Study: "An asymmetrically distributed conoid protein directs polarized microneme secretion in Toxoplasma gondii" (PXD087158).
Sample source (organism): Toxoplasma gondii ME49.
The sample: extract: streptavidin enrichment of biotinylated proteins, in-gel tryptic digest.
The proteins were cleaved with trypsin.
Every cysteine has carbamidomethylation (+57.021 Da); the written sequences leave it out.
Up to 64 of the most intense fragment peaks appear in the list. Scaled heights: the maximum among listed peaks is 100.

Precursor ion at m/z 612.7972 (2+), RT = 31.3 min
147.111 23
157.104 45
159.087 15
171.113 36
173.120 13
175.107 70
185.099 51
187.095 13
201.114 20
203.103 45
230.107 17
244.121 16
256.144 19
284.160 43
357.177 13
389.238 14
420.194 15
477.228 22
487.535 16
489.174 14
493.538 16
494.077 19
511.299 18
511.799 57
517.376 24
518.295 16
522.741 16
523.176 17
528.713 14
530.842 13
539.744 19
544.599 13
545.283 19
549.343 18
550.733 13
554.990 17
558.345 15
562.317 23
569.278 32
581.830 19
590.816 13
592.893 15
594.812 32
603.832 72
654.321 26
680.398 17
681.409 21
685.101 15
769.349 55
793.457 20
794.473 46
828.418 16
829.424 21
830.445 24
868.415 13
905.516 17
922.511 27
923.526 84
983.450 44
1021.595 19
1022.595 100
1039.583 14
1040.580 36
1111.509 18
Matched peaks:
- y6, 654.321
- y7, 769.349
- y8, 868.415
- y9, 983.450
- y11, 1111.509
- b2, 171.113
- b4, 357.177
Possible sequences:
- LGADVDAYTGSR - high
Theoretical neutral mass: 1223.5782 Da
Matched intensity: 12%
Cleavages seen: 6 of 11
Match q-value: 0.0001
Protein match: Uncharacterized protein (TGME49_253140, S8F7L6)
Residues: 901-912
Taxon: Toxoplasma gondii
Order not shown by the fragments: A7-R12